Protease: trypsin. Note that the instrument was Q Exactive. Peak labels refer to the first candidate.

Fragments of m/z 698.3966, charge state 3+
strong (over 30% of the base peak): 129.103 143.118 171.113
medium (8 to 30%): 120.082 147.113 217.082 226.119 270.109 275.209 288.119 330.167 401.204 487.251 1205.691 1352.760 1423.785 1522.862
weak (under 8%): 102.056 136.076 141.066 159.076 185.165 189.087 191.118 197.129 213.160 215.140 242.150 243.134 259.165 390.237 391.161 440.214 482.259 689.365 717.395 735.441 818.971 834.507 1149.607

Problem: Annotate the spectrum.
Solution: 147.113 y1; 275.209 y2; 390.237 y3; 735.441 y6; 834.507 y7; 1205.691 y11; 1352.760 y12; 1423.785 y13; 1522.862 y14; 171.113 b2; 242.150 b3; 129.103 y1-H2O; 440.214 b5-H2O; 143.118 a2; 141.066 AS-H2O internal; 159.076 AS internal; 185.165 LV-CO internal; 189.087 SE-CO internal; 213.160 LV internal; 215.140 EL-CO internal; 217.082 SE internal; 243.134 EL internal; 270.109 ASE-H2O internal; 288.119 ASE internal; 330.167 SEL internal; 391.161 FGAD internal; 401.204 LASE internal; 102.056 imm. E; 120.082 imm. F

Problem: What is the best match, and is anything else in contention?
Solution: GLASELVAFGADKVFVVDKK [99%]

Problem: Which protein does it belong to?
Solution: Electron transfer flavoprotein subunit alpha (etfA, A0A0B7GWC8, Treponema phagedenis), residues 53 to 72.